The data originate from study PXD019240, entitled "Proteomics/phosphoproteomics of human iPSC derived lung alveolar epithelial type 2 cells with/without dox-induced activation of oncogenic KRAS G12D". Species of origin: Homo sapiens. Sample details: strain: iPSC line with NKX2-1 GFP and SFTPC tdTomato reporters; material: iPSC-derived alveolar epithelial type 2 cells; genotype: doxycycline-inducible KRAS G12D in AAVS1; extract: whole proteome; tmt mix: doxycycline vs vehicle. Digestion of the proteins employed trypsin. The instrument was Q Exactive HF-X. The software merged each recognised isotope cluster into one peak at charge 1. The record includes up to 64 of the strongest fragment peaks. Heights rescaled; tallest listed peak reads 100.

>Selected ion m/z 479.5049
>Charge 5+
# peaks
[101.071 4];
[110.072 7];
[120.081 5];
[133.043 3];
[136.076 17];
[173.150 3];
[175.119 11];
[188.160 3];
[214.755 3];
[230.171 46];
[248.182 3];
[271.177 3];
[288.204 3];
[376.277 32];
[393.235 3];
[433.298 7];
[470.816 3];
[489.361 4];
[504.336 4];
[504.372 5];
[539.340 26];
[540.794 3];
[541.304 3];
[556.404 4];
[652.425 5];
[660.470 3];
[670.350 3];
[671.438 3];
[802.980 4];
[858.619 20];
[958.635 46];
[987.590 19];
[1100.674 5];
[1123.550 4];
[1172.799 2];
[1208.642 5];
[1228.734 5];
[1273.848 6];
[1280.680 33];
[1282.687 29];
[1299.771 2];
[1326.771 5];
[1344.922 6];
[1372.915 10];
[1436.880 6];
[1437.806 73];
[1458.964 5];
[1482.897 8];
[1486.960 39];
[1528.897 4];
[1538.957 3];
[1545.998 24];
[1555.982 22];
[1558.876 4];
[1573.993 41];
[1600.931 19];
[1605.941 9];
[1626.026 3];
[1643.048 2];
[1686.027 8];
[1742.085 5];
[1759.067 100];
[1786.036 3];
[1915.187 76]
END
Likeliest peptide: (+229.16)-VK(+229.16)K(+229.16)ETVNSPAIYK(+229.16) (confident, 99%)
Modified residues: a TMT 6/10/11-plex tag on the N-terminus, a TMT 6/10/11-plex tag on K2, a TMT 6/10/11-plex tag on K3 and a TMT 6/10/11-plex tag on K13 | Elemental formula: C99[13C]16H193N21[15N]4O28 | Theoretical neutral mass: 2392.4865 Da | Precursor mass error: +0.7 ppm | Explained intensity: 33% | Protein: Probable U3 small nucleolar RNA-associated protein 11 (UTP11, Q9Y3A2) | Taxon: Homo sapiens | Observed mass: 2392.488 Da
Assignments: immonium Y 136.076, whole tag 230.171, y1 376.277, y2 539.340, y3 652.425, b4 1172.799, b5 1273.848, a6 1344.922, b6 1372.915, a7 1458.964, b7 1486.960, a8 1545.998, b8-H2O 1555.982, b8 1573.993, b10 1742.085